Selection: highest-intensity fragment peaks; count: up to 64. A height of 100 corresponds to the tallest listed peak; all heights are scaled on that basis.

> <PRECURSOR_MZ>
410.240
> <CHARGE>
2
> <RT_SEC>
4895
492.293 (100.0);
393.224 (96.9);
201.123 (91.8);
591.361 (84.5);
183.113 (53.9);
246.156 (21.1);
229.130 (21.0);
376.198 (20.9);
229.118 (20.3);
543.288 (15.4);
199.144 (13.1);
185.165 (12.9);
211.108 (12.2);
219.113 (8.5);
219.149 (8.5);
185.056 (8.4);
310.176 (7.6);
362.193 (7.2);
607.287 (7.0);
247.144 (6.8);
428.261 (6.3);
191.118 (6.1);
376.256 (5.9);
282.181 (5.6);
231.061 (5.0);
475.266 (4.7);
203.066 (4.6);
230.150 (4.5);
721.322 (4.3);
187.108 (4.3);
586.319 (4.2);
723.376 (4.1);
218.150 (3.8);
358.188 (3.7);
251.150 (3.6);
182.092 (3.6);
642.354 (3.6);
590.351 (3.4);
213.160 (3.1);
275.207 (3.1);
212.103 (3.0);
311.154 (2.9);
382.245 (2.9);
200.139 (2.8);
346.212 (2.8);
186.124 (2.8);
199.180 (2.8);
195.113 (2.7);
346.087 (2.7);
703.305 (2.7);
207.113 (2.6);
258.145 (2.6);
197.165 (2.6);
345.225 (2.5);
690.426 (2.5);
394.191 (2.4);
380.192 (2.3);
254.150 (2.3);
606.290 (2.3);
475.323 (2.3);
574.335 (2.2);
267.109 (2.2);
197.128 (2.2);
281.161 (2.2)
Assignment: EVVVFAR
Est. probability: 99%
Modified residues: none; Chemical formula: C38H62N10O10; Calculated mass: 818.4650 Da; Explained intensity: 69%; Bond coverage: 5 of 6; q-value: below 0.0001; Protein's organism: Chlorobaculum tepidum
What each peak is: 246.16 (y2); 393.22 (y3); 492.29 (y4); 591.36 (y5); 690.43 (y6); 229.12 (b2); 229.13 (y2-NH3); 376.20 (y3-NH3); 475.27 (y4-NH3); 211.11 (b2-H2O); 310.18 (b3-H2O); 201.12 (a2); 191.12 (FA-CO internal); 199.14 (VV internal); 219.11 (FA internal); 219.15 (VF-CO internal); 247.14 (VF internal); 346.21 (VVF internal)

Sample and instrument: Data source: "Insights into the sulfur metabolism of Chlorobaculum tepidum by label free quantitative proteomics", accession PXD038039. This one is from Chlorobaculum tepidum TLS. Sample details: material: whole cell lysate; time: 20 hours post incubation. The sample was digested using trypsin. Peptides were fragmented with HCD.